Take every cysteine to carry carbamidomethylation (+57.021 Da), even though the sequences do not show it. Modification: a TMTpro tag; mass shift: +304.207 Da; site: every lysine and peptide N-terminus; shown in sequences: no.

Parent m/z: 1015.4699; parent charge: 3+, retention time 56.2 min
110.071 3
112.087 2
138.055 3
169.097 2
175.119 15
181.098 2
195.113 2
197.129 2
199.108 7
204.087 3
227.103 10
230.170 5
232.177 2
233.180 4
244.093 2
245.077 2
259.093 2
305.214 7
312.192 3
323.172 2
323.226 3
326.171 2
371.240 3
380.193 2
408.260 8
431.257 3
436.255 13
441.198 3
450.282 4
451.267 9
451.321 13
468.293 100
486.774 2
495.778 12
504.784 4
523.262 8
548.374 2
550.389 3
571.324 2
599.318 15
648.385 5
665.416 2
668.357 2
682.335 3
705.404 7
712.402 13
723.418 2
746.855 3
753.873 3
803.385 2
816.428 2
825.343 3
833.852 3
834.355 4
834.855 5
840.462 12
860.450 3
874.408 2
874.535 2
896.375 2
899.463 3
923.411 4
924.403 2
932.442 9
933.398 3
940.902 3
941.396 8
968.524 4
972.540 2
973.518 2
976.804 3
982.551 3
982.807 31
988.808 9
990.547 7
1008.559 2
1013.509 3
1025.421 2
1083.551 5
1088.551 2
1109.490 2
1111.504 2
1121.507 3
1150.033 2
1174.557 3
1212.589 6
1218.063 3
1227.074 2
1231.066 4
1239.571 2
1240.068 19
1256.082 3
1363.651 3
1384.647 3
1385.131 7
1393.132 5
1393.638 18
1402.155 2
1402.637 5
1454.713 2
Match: MYLQQDELEEEEDERGPT[+79.9663]PPVR (0.99)
Modified residues: phosphorylation on T18 | Explained intensity: 60% | Backbone bonds with an ion: 12 of 21 | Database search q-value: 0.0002 | Precursor neutral mass: 3043.388 Da
Fragment ions: 112.087 [immonium R-NH3], 175.119 [y1], 195.113 [int. PP], 197.129 [int. PV], 244.093 [int. QD], 245.077 [int. DE], 259.093 [int. EE], 305.214 [cleaved tag], 371.240 [y3], 408.260 [a1], 431.257 [y8-H3PO4++], 436.255 [b1], 450.282 [y4-H2O], 451.267 [y4-NH3], 468.293 [y4], 495.778 [y9-H3PO4++], 571.324 [a2], 599.318 [b2], 648.385 [y6-H3PO4], 682.335 [y12-H3PO4++], 705.404 [y7-H3PO4], 712.402 [b3], 746.855 [y13-H3PO4++], 803.385 [y7], 840.462 [b4], 932.442 [y16-H3PO4++], 968.524 [b5], 982.807 [precursor-H3PO4+++], 990.547 [y9-H3PO4], 1083.551 [b6], 1121.507 [b15++], 1174.557 [y20-H3PO4++], 1212.589 [b7], 1240.068 [b18-H3PO4++], 1256.082 [y21-H3PO4++], 1363.651 [y12-H3PO4], 1454.713 [b9]

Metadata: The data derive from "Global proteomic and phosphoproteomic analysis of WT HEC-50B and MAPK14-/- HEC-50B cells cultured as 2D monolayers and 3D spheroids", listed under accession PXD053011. The specimen is from Homo sapiens. Enzymatic digestion was performed using trypsin. The instrument in this experiment was Orbitrap Exploris 480; ions were fragmented by HCD.